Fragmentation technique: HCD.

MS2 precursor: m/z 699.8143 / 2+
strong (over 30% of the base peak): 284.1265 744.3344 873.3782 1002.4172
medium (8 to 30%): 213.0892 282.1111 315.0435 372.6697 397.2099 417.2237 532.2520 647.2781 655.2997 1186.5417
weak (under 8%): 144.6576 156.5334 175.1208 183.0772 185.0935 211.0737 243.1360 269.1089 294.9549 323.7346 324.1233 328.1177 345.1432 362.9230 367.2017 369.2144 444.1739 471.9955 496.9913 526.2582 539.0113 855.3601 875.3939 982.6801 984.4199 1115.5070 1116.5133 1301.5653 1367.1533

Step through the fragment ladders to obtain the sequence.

The precursor's neutral mass is 1397.614 Da, given m/z 699.8143 and charge 2+.

y series read C-terminus first; origin at water plus a proton (19.018):
y1 175.1208: +156.1030 = R
y3 417.2237: +242.1029 = a mass that would fit N + Q
y4 532.2520: +115.0283 = D
y5 647.2781: +115.0261 = D
y6 744.3344: +97.0563 = P
y7 873.3782: +129.0438 = E
y8 1002.4172: +129.0390 = E
y9 1115.5070: +113.0898 = L/I
y10 1186.5417: +71.0347 = A
y11 1301.5653: +115.0236 = D
From the last y ion to the intact peptide (MH+): 97.06 = P

b series from the N-terminal end, starting value H+ (1.007):
b2 213.0892: +212.0819 = a mass that would fit D + P
b3 284.1265: +71.0373 = A
b4 397.2099: +113.0834 = L/I
b5 526.2582: +129.0483 = E
b6 655.2997: +129.0415 = E

Together the steps give PDALEEPDD[242.1029]R, with each open stretch written as its mass. Each L may be isoleucine.

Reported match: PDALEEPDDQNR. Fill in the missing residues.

242.1029 Da is QN, whose residues add up to 242.102.
Peptide mass: 1397.606 Da (calculated).

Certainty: 99%
Annotation:
744.3344: y6
284.1265: b3
1002.4172: y8
873.3782: y7
213.0892: b2
417.2237: y3
372.6697: y6 2+
532.2520: y4
655.2997: b6
397.2099: b4
1186.5417: y10
647.2781: y5
328.1177: internal PDD
1116.5133: y9 13C
984.4199: y8-H2O
526.2582: b5
1115.5070: y9
369.2144: a4
855.3601: y7-H2O
1301.5653: y11
243.1360: internal LE
175.1208: y1
185.0935: a2